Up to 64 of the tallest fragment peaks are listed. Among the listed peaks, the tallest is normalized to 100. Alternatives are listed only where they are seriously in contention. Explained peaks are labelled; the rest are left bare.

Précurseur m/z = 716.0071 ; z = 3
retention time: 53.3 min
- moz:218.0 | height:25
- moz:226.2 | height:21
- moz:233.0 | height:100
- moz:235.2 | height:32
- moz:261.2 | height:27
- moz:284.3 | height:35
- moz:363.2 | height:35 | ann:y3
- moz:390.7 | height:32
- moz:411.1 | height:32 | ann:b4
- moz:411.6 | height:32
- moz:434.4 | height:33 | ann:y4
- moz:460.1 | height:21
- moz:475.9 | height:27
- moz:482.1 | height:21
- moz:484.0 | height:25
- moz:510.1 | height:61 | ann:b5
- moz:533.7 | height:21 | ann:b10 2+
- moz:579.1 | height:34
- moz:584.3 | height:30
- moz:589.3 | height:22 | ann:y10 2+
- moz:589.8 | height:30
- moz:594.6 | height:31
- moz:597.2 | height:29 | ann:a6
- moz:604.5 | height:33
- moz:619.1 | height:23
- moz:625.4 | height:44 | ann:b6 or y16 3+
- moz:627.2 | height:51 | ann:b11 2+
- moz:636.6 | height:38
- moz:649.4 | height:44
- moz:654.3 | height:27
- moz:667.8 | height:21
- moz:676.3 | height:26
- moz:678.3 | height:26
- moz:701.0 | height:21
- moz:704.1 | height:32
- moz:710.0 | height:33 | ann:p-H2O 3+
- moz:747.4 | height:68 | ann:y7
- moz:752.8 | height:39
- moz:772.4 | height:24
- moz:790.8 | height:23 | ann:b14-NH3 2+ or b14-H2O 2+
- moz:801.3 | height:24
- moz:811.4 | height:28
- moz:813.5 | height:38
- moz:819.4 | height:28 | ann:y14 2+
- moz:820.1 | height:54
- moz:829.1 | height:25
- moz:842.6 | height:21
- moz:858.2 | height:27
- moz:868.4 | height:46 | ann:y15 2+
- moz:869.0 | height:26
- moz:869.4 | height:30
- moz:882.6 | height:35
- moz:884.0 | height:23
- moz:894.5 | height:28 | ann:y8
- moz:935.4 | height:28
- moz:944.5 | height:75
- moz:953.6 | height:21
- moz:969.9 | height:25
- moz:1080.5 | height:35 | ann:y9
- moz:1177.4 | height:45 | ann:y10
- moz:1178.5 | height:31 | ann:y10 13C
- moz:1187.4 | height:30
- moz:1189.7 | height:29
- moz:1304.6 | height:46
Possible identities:
1. ASDHVN[Deamidated]TDKPWFVVDATDK [very likely]
Molecular formula: C95H140N24O33; Mass error: -0.9 ppm; Matched intensity: 31%; Protein: Large ribosomal subunit protein uL13c (RPL13, Q9SYL9); Organism: Arabidopsis thaliana; Precursor neutral mass: 2144.999 Da; Stretches of unproven order: A1-H4, N6-K9, V13-D15, T17-K19

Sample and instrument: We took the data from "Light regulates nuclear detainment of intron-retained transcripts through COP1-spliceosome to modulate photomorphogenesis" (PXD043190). This one is from Arabidopsis thaliana. Sample conditions: genotype: DCS5 overexpression (YFP tag); treatment: immunoprecipitation bait DCS5 (YFP tag). Enzyme used for proteolysis: trypsin. Peptides were fragmented with HCD and the spectra were recorded on Orbitrap Fusion. Low-resolution MS/MS; allow 0.5 m/z on fragment masses.